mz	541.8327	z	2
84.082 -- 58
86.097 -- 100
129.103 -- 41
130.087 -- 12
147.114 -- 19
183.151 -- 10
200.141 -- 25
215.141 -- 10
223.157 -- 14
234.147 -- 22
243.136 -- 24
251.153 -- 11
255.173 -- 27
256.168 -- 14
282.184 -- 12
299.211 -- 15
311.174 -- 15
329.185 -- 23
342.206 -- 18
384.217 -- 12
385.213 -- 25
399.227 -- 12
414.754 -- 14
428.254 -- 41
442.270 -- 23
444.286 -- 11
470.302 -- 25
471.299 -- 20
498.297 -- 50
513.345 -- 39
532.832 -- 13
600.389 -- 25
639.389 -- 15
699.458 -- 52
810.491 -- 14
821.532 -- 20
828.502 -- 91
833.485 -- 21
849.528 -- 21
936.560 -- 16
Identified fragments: 147.114 [y1], 444.286 [y4], 600.389 [y5], 699.458 [y6], 384.217 [b3], 639.389 [b5], 936.560 [b8], 129.103 [y1-H2O], 130.087 [y1-NH3], 532.832 [precursor-H2O 2+], 84.082 [immonium K-NH3], 86.097 [immonium L/I]
Peptide: (ac)-LIN(deam)VRPSIK
Match confidence: 95%
PTMs: acetylation on the N-terminus and deamidation on N3 | Formula: C49H87N13O14 | Monoisotopic mass: 1081.6495 Da | Order not fixed by the main ion series: L1-N3, P6-I8

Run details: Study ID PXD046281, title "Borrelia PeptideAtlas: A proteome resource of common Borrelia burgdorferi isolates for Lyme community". Sample: Borreliella burgdorferi. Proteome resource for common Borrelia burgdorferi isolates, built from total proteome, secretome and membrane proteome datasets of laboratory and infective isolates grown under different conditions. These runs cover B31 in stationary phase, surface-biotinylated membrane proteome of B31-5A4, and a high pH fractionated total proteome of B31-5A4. Sample conditions: run type: fraction series; strain: B31-5A4; extract: total proteome, high pH reversed-phase fractionation; fraction: fraction 10.